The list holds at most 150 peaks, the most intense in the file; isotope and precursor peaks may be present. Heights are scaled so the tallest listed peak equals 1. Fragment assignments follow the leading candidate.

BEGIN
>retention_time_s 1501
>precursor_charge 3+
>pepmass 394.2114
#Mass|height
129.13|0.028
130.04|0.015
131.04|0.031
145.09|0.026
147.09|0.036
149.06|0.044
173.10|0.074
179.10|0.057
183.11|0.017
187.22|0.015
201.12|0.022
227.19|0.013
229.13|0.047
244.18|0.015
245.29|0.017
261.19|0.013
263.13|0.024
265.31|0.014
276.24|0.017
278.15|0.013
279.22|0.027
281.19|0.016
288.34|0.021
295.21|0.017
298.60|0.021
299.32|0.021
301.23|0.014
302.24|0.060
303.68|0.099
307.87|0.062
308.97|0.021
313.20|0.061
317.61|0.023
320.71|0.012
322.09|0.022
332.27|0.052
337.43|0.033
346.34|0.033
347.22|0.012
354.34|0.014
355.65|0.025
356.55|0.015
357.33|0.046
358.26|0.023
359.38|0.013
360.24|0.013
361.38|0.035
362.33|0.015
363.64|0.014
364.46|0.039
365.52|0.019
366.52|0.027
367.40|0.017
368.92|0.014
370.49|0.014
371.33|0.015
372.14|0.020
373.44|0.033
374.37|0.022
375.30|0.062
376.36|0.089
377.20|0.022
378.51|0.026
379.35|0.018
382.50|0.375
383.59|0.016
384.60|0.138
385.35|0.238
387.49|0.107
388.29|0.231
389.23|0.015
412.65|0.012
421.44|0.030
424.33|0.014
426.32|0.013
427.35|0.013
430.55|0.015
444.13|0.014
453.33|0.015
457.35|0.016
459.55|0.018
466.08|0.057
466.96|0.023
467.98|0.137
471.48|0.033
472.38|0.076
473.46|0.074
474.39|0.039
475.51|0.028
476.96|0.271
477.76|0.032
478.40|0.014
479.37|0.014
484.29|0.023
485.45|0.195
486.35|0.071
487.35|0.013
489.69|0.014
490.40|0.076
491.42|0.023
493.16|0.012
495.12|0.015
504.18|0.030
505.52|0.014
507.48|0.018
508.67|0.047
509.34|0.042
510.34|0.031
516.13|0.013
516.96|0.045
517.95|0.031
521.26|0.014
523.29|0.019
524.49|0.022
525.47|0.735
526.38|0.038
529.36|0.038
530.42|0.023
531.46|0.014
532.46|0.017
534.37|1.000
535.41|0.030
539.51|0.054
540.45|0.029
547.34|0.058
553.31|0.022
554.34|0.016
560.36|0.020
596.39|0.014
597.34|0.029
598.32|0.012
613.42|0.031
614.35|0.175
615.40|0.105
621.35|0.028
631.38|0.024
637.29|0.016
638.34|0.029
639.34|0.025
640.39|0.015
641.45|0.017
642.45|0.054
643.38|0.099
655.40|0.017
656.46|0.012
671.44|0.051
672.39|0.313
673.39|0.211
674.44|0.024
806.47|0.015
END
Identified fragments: {"147.09": "y1", "229.13": "b2", "357.33": "b3", "467.98": "y8-H2O++", "476.96": "y8++", "525.47": "y9-H2O++", "534.37": "y9++", "547.34": "y5"}
ID: IDKNYGTLEK [99%]
Modified residues: none | Formula: C52H85N13O18 | Precursor mass error: -1.0 ppm | Intensity explained: 29% | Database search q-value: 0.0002 | Protein match: Amidohydrolase (CD630_16120, Q186G7) | Location: 350-359 | Taxon: Clostridioides difficile | Observed mass: 1179.612 Da | Residues whose order the peaks leave open: N4-Y5, G6-E9

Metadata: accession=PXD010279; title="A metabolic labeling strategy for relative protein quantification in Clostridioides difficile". The sample under study is from Clostridioides difficile 630. Recorded for this sample: strain: 630Δerm; material: cells; extract: cytosolic protein fraction; medium: brain heart infusion (BHI) complex medium; time: late exponential phase; internal standard: 15N-labelled cells grown on 15N-CDCM. enzyme=trypsin. The peptide ions were fragmented by CID; the mass spectrometer was LTQ Orbitrap Velos. MS2 resolution: low (0.5 m/z tolerance).